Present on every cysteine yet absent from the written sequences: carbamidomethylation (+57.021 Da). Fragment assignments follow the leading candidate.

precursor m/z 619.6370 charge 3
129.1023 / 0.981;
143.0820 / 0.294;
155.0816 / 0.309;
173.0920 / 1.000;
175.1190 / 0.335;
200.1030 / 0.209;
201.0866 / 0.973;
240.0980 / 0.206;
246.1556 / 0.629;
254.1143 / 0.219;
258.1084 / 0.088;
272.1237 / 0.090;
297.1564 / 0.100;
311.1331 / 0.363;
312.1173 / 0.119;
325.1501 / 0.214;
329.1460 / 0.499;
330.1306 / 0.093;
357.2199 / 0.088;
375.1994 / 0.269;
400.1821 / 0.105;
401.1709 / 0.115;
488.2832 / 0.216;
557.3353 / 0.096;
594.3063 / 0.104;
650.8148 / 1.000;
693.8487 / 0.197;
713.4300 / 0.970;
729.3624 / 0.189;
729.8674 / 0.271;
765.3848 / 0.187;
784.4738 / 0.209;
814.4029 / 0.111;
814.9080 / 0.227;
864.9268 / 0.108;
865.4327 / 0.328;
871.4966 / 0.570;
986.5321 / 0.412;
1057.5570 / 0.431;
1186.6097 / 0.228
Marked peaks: 175.1190: y1 +R, 246.1556: y2 +A, 375.1994: y3 +E, 488.2832: y4 +I, 713.4300: y6 +PK, 357.2199: y6^2+, 784.4738: y7 +A, 871.4966: y8 +S, 986.5321: y9 +D, 1057.5570: y10 +A, 1186.6097: y11 +E, 693.8487: y13^2+ +AE, 729.3624: y14^2+ +A, 201.0866: b2 +AE, 329.1460: b3 +Q, 400.1821: b4 +A, 311.1331: b3-18, 312.1173: b3-17, 173.0920: a2, 143.0820: AA internal, 200.1030: QA internal, 240.0980: EQ-18 internal, 254.1143: AAE-18 internal, 258.1084: EQ internal, 272.1237: AAE internal, 330.1306: AEE internal, 729.8674: y14^2+ isotope
Peptide: AEQAAAEEADSAPKIEAR
Estimated probability: 0.99
Modified residues: none | Molecular formula: C76H125N23O31 | Monoisotopic mass: 1855.8912 Da | Precursor error: -1.1 ppm | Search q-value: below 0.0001 | Precursor neutral mass: 1855.889 Da | Residues whose order the peaks leave open: A1-E2, A6-E7, P13-K14

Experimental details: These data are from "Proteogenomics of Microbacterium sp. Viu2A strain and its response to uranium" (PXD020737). Derived from Microbacterium sp. The sample: strain: Viu2A. The sample was digested using trypsin. The instrument was Q Exactive HF.